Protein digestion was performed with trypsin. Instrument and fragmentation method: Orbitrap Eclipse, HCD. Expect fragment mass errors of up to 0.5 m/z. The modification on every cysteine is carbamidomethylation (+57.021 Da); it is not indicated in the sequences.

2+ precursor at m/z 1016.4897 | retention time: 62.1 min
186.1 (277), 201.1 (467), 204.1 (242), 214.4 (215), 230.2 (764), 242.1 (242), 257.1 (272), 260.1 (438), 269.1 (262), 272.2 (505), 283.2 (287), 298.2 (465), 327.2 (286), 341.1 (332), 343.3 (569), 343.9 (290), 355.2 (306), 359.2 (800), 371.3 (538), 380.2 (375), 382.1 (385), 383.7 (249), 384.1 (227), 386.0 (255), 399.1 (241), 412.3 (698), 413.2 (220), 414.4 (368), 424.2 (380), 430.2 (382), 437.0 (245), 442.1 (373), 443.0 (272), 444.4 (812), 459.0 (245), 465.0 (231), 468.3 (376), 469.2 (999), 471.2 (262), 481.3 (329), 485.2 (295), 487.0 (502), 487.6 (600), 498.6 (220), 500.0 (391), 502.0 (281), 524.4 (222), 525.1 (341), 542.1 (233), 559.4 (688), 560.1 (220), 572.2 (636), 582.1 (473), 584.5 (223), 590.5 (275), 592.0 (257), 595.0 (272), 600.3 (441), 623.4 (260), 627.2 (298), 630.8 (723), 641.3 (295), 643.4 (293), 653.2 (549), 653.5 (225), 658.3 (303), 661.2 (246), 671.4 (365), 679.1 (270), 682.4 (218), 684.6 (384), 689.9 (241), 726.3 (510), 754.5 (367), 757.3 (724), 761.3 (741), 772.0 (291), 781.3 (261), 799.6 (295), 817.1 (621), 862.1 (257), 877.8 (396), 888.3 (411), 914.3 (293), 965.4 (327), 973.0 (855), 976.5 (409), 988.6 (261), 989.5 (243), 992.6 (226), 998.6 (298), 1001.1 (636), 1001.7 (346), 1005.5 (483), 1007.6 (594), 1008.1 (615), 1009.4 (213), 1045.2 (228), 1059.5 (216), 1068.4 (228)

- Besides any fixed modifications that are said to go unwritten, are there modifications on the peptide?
  None.

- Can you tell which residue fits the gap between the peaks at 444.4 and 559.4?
  For a gap of 115.0, the match is aspartate (D), with residue mass 115.0.

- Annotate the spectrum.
  230.2	b3
260.1	y2
359.2	b4
430.2	b5
444.4	y4
559.4	y5
600.3	b7
630.8	y12++
643.4	a8
671.4	b8
973.0	y20++
1005.5	y9
1007.6	p-H2O++

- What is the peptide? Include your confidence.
  SAAEAGIATPGTEDSDDALLK
Confidence: 99%
Runners-up: none close

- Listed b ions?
  b3, b4, b5, b7 and b8.

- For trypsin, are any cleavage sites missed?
  None present.